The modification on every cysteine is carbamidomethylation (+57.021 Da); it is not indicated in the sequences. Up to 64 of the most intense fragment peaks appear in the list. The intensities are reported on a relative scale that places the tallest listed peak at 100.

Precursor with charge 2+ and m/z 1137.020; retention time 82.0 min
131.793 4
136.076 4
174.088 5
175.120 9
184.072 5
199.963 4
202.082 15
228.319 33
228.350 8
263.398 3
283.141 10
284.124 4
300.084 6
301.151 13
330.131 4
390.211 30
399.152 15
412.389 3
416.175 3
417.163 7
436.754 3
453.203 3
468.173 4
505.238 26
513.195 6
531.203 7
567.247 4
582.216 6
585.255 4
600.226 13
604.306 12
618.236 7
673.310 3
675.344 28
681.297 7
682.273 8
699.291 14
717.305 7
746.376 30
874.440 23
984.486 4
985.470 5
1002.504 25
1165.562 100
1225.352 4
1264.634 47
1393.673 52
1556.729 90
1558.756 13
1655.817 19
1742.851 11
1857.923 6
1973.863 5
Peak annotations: {"136.076": "immonium Y", "174.088": "a2", "175.120": "y1", "184.072": "b2-H2O", "202.082": "b2", "283.141": "b3-H2O", "284.124": "b3-NH3", "301.151": "b3", "330.131": "internal VDD", "390.211": "y3", "399.152": "b4-NH3", "416.175": "b4", "417.163": "internal SVDD", "505.238": "y4", "513.195": "b5-H2O", "531.203": "b5", "600.226": "b6-H2O", "604.306": "y5", "618.236": "b6", "675.344": "y6", "699.291": "b7-H2O", "717.305": "b7", "746.376": "y7", "874.440": "y8", "984.486": "y9-H2O", "985.470": "y9-NH3", "1002.504": "y9", "1165.562": "y10", "1264.634": "y11", "1393.673": "y12", "1556.729": "y13", "1655.817": "y14", "1742.851": "y15"}
Likeliest peptide: NSVDDSVYEVYQQAAVDSQR
Probability: 99%
Modifications: none
Chemical formula: C95H145N27O38
Monoisotopic mass: 2272.0244 Da
Intensity explained: 83%
Bonds covered: 17 of 19
Taxon: Kingella kingae
Residues whose order the peaks leave open: N1-S2, S18-Q19

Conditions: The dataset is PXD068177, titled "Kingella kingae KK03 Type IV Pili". Sample source (organism): Kingella kingae PYKK081. The sample: strain: KK03; genotype: wild type; material: purified type IV pili; medium: chocolate agar. Digestion was done with trypsin. Instrument for these spectra: Orbitrap Exploris 480.